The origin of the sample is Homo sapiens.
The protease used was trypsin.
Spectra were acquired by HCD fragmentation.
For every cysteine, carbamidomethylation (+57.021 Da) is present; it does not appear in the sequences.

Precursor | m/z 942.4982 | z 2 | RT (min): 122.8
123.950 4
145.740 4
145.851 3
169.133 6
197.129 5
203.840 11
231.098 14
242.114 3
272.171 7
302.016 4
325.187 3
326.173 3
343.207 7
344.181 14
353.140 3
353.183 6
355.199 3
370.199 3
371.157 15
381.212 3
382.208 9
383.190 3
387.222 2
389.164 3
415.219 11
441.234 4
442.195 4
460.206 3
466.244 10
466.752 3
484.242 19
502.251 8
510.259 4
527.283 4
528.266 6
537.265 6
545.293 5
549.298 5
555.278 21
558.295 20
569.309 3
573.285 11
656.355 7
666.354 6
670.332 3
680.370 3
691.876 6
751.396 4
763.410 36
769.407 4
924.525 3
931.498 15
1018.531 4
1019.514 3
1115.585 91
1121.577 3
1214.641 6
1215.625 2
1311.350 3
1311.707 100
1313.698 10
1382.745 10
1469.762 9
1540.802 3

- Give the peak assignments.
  {"y(2) +PR": 272.17, "y(3) +A": 343.21, "y(5) +PE": 569.31, "y(6) +P": 666.35, "y(7) +P": 763.41, "y(9) +PA": 931.50, "y(10) +S": 1018.53, "y(11) +P": 1115.59, "y(11)++": 558.30, "y(12) +V": 1214.64, "y(13) +P": 1311.71, "y(13)++": 656.36, "y(14) +A": 1382.75, "y(14)++": 691.88, "y(15) +S": 1469.76, "y(16) +A": 1540.80, "b(2) +TE": 231.10, "b(3) +L": 344.18, "b(4) +A": 415.22, "b(5) +S": 502.25, "b(6) +A": 573.29, "b(7) +P": 670.33, "b(8) +V": 769.41, "b(12)": 1121.58, "y(11)-H2O++": 549.30, "b(3)-H2O": 326.17, "b(5)-H2O": 484.24, "b(6)-H2O": 555.28, "b(8)-H2O": 751.40, "a(4)": 387.22, "a(6)": 545.29, "int. PV-CO": 169.13, "int. PV": 197.13, "int. PSPA": 353.18, "int. SAPV": 355.20, "int. PVPS": 381.21}

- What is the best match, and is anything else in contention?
  TELASAPVPSPAPPPEAPR
Confidence: near certain, 99%
Next best: -